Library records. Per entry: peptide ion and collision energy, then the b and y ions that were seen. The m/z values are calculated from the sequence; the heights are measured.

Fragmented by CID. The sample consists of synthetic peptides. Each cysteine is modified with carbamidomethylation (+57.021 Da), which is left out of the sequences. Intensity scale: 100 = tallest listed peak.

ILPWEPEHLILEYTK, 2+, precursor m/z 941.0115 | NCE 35
324.2282 1 b3
411.2238 1 y3
440.2629 1 y7 2+
501.7558 1 b8 2+
510.3075 1 b4
540.2664 1 y4
558.2979 1 b9 2+
573.3137 1 y9 2+
614.8398 1 b10 2+
621.8401 1 y10 2+
639.3501 2 b5
653.3505 2 y5
671.3819 1 b11 2+
686.3614 1 y11 2+
735.9032 1 b12 2+
736.4028 1 b6
766.4345 1 y6
779.4010 1 y12 2+
817.4349 1 b13 2+
827.9274 100 y13 2+
865.4454 1 b7
867.9587 1 b14 2+
879.5186 1 y7
884.4694 4 y14 2+
1002.5043 1 b8
1016.5775 1 y8
1115.5884 1 b9
1145.6201 1 y9
1228.6725 1 b10
1242.6729 20 y10
1341.7566 1 b11
1371.7155 4 y11
1470.7991 1 b12
1557.7948 1 y12
1633.8624 1 b13
1654.8475 2 y13
1734.9102 1 b14
1767.9316 1 y14

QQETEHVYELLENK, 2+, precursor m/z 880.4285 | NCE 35
257.1244 1 b2
261.1557 17 y2
386.1670 2 b3
390.1983 22 y3
487.2147 1 b4
503.2824 39 y4
504.2740 10 y8 2+
508.2276 1 b8 2+
572.7489 9 b9 2+
572.8035 9 y9 2+
616.2573 63 b5
616.3665 63 y5
629.2910 4 b10 2+
637.3248 2 y10 2+
685.8329 1 b11 2+
687.8486 22 y11 2+
745.4091 36 y6
752.3699 16 y12 2+
753.3162 9 b6
807.3757 18 b13 2+
816.3992 6 y13 2+
852.3846 14 b7
908.4724 100 y7
1007.5408 43 y8
1015.4479 7 b8
1144.4906 94 b9
1144.5997 94 y9
1257.5746 12 b10
1273.6423 18 y10
1370.6587 12 b11
1374.6899 20 y11
1499.7013 12 b12
1503.7325 18 y12
1613.7441 2 b13
1631.7911 1 y13

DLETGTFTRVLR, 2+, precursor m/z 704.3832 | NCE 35
229.1183 1 b2
288.2030 1 y2
358.1609 1 b3
387.2714 2 y3
396.2480 1 y6 2+
446.7718 1 y7 2+
459.2086 1 b4
475.2825 2 y8 2+
511.2511 1 b9 2+
525.8063 36 y9 2+
543.3726 1 y4
560.7853 1 b10 2+
590.3276 4 y10 2+
617.2777 1 b6
617.3273 1 b11 2+
644.4202 1 y5
646.8697 100 y11 2+
764.3461 1 b7
791.4886 1 y6
865.3938 1 b8
892.5363 1 y7
949.5578 1 y8
1021.4949 1 b9
1050.6055 1 y9
1120.5634 2 b10
1179.6481 1 y10
1233.6473 7 b11

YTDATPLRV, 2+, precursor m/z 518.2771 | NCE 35
242.6657 1 y4 2+
265.1183 34 b2
274.1874 3 y2
293.1896 1 y5 2+
328.7081 1 y6 2+
380.1452 6 b3
386.2216 2 y7 2+
387.2714 2 y3
436.7455 12 y8 2+
451.1823 20 b4
459.7376 19 b8 2+
484.3242 55 y4
552.2300 13 b5
585.3719 45 y5
649.2828 1 b6
656.4090 11 y6
762.3668 1 b7
771.4359 100 y7
872.4836 5 y8
918.4680 1 b8